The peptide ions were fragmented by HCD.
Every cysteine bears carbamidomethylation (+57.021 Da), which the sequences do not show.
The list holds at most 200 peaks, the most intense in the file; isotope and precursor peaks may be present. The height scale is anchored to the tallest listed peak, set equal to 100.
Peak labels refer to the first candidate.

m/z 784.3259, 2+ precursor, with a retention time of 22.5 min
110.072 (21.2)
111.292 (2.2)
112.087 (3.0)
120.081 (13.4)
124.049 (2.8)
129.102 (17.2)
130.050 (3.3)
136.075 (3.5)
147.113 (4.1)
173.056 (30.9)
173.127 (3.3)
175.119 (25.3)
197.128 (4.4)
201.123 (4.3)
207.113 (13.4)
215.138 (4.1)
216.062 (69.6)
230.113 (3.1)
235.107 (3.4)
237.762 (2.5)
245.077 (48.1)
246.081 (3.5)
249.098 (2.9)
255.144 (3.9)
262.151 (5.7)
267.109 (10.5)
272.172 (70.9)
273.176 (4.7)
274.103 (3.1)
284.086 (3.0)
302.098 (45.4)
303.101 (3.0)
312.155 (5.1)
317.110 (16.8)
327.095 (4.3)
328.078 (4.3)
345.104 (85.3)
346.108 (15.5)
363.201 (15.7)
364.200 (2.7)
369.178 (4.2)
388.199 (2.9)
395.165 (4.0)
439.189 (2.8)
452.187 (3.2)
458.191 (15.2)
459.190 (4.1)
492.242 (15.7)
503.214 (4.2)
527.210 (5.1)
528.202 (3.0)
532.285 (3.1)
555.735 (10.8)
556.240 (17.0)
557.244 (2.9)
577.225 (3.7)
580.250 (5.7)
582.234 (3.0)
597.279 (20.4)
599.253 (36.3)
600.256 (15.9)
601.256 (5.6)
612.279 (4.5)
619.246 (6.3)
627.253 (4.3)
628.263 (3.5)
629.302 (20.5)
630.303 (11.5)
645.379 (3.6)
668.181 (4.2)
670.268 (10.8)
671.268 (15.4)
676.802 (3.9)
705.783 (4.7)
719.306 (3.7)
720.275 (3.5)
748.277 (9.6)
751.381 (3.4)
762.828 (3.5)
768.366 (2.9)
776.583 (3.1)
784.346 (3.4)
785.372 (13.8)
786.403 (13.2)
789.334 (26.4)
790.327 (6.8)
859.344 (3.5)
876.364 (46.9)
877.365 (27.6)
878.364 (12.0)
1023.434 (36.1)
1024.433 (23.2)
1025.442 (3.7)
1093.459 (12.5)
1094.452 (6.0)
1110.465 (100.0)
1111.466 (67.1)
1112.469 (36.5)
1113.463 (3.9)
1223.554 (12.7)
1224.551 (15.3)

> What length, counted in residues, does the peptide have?
The peptide is 13 residues long.

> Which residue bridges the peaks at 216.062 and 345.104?
Gap: 129.042 | Match: glutamate (E) | Residue mass: 129.043

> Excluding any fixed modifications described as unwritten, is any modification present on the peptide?
Yes, carbamylation on the N-terminus.

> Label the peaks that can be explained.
{"1110.465": "y(9)", "345.104": "b(3)", "216.062": "b(2)", "1111.466": "y(9) isotope", "245.077": "internal DE", "876.364": "y(7)", "1112.469": "y(9) 2nd isotope", "1023.434": "y(8)", "877.365": "y(7) isotope", "789.334": "y(6)", "175.119": "y(1)", "1024.433": "y(8) isotope", "110.072": "H immonium", "629.302": "y(5)", "317.110": "a(3)", "492.242": "y(4)", "363.201": "y(3)", "346.108": "b(3) isotope", "1224.551": "y(10) isotope", "458.191": "b(4)", "207.113": "internal SF-CO", "120.081": "F immonium", "1223.554": "y(10)", "878.364": "y(7) 2nd isotope", "630.303": "y(5) isotope", "555.735": "y(9)^2", "267.109": "internal HE", "262.151": "y(2)", "527.210": "b(5)-H2O", "612.279": "y(10)^2", "201.123": "internal IS", "327.095": "b(3)-H2O", "503.214": "y(8)-H2O^2", "459.190": "b(4) isotope", "676.802": "y(11)^2", "1113.463": "y(9) 3rd isotope", "1025.442": "y(8) 2nd isotope", "246.081": "internal DE isotope", "859.344": "y(7)-NH3", "235.107": "internal SF", "173.127": "internal IS-CO", "112.087": "R-NH3 immonium", "249.098": "internal HE-H2O"}

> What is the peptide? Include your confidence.
  [+43.0058]-GDEISFSCHETSR (firm)

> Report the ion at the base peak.
m/z 1110.465 = y(9); the last 9 residues (SFSCHETSR), charge 1+.

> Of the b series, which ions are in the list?
b2, b3 and b4.

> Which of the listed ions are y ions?
y1, y2, y3, y4, y5, y6, y7, y8, y9, y10 and y11.